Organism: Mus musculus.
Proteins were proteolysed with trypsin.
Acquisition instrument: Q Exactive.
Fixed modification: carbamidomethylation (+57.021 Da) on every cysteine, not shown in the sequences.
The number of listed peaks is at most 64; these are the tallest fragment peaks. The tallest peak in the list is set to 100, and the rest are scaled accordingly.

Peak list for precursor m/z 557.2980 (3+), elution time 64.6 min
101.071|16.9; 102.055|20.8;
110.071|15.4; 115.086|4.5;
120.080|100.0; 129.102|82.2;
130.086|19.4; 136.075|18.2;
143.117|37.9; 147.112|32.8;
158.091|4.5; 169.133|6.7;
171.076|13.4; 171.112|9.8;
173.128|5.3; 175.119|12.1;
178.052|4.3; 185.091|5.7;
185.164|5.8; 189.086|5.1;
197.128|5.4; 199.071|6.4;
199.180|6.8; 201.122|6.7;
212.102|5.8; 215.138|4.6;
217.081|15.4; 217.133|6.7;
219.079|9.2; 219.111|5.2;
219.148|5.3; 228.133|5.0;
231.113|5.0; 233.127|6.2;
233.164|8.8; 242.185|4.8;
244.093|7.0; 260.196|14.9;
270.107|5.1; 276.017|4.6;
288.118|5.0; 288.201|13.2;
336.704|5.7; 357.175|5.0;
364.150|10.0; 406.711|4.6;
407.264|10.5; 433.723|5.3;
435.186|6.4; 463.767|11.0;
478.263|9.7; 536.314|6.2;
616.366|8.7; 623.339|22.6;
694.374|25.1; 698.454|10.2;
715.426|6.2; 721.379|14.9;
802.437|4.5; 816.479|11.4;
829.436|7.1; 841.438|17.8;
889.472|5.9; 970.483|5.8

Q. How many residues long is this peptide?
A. Length: 14 residues.

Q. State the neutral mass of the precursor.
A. Computed: 1668.872 Da. Method: (m/z − 1.00728) × 3.

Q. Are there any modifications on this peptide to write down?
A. No modifications to list.

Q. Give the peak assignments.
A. 147.112 (y1 +K), 260.196 (y2 +L), 407.264 (y3 +F), 623.339 (y5 +SE), 694.374 (y6 +A), 841.438 (y7 +F), 970.483 (y8 +E), 129.102 (b2²⁺ +KK), 829.436 (b7), 130.086 (y1-NH3), 242.185 (y2-H2O), 406.711 (b7-NH3²⁺), 189.086 (int SE-CO), 199.071 (int SE-H2O), 217.081 (int SE), 219.111 (int FA), 228.133 (int LN), 270.107 (int ASE-H2O), 288.118 (int ASE), 364.150 (int SEF), 435.186 (int EFAS), 102.055 (immonium E), 120.080 (immonium F)

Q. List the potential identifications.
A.
- KKLNSEEFASEFLK (0.99)